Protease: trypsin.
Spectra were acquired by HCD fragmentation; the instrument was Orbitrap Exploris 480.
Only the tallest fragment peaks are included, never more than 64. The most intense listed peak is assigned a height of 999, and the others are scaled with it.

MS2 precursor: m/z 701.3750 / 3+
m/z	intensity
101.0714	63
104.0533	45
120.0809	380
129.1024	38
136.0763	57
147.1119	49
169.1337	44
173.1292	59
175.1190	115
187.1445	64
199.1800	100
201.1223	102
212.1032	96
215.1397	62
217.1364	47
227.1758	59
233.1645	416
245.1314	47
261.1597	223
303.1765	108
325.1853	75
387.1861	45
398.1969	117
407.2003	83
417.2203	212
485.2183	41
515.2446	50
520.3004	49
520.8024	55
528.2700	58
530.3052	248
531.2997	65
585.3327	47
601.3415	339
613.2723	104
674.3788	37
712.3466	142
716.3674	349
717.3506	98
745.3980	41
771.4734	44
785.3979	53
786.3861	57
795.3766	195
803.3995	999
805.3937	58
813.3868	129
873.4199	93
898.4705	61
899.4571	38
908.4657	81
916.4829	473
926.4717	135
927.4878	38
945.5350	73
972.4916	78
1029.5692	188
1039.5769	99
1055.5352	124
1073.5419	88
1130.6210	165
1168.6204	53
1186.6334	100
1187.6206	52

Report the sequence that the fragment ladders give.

With m/z 701.3750 and charge 3+, the precursor has a neutral mass of 2101.103 Da.

Starting from water plus a proton (19.018), the y series reads from the C-terminus:
y1 175.1190: +156.1012 = R
y2 303.1765: +128.0575 = Q
y3 417.2203: +114.0438 = N
y4 530.3052: +113.0849 = L/I
y5 601.3415: +71.0363 = A
y6 716.3674: +115.0259 = D
y7 803.3995: +87.0321 = S
y8 916.4829: +113.0834 = L/I
y9 1029.5692: +113.0863 = L/I
y10 1130.6210: +101.0518 = T
Mass difference, last y ion to MH+: 971.49 = an open gap

b ladder, starting at 1.007 for a proton, read from the N-terminus:
b2 261.1597: +260.1524 = a gap that fits F + L/I (order open)
b 585.3327: +324.1730 = an open gap
b 873.4199: +288.0872 = a gap that fits C(+57.02) + Q (order open)
b 972.4916: +99.0717 = V
b 1073.5419: +101.0503 = T
b 1186.6334: +113.0915 = L/I

Together the steps give (260.1524 Da)(324.1730 Da)(288.0872 Da)VTLLSDALNQR, with each open stretch written as its mass. Read L as L or I.

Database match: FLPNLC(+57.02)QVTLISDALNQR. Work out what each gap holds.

The gap of 260.1524 is FL, calculated 260.152.
The gap of 324.1730 is PNL, calculated 324.180.
The gap of 288.0872 is C(+57.02)Q, calculated 288.089.
Total: 2101.099 Da calculated, 2101.103 Da from the precursor.

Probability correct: 99%
Annotated peaks: {"y1": 175.1190, "y2": 303.1765, "y3": 417.2203, "y4": 530.3052, "y5": 601.3415, "y6": 716.3674, "y7": 803.3995, "y8": 916.4829, "y9": 1029.5692, "y10": 1130.6210, "b2": 261.1597, "b5": 585.3327, "b7": 873.4199, "b8": 972.4916, "b9": 1073.5419, "b10": 1186.6334, "y7-18": 785.3979, "y8-18": 898.4705, "y8-17": 899.4571, "b9-18": 1055.5352, "b10-18": 1168.6204, "a2": 233.1645, "internal-VT-28": 173.1292, "internal-TL-28": 187.1445, "internal-LI-28": 199.1800, "internal-VT": 201.1223, "internal-PN": 212.1032, "internal-TL": 215.1397, "internal-LI": 227.1758, "internal-LPN": 325.1853, "internal-ISDA": 387.1861, "internal-PNLC(+57.02)": 485.2183, "internal-PNLC(+57.02)Q": 613.2723, "internal-PNLC(+57.02)QV": 712.3466, "imm(Q)": 101.0714, "imm(F)": 120.0809}